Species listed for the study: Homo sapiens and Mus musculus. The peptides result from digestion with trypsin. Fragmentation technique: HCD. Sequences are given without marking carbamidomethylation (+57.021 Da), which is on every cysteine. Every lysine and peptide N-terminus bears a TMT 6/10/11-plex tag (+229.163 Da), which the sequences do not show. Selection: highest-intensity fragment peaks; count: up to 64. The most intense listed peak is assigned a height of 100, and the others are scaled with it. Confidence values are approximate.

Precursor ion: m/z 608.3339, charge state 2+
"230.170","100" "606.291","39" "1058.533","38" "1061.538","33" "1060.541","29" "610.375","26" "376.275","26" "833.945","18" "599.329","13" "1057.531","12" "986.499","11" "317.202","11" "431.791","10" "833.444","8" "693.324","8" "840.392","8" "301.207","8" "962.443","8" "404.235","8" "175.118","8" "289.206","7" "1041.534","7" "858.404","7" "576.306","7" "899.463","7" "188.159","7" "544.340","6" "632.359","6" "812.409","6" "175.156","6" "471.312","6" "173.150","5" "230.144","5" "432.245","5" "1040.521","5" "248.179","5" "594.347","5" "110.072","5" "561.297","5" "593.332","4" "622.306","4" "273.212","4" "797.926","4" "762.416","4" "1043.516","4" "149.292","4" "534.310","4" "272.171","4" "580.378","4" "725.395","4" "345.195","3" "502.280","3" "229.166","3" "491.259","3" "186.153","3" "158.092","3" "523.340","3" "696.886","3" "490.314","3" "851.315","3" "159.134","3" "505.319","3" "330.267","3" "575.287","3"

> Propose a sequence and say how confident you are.
SSSDSFK (confidence 99%)

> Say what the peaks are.
376.275 y1; 523.340 y2; 610.375 y3; 725.395 y4; 899.463 y6; 317.202 b1; 404.235 b2; 491.259 b3; 606.291 b4; 693.324 b5; 840.392 b6; 289.206 a1; 599.329 parent-18^2; 230.170 cleaved tag

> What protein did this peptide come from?
THO complex subunit 2 (Thoc2, B1AZI6, Mus musculus), residues 1541 to 1547.

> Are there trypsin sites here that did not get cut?
No.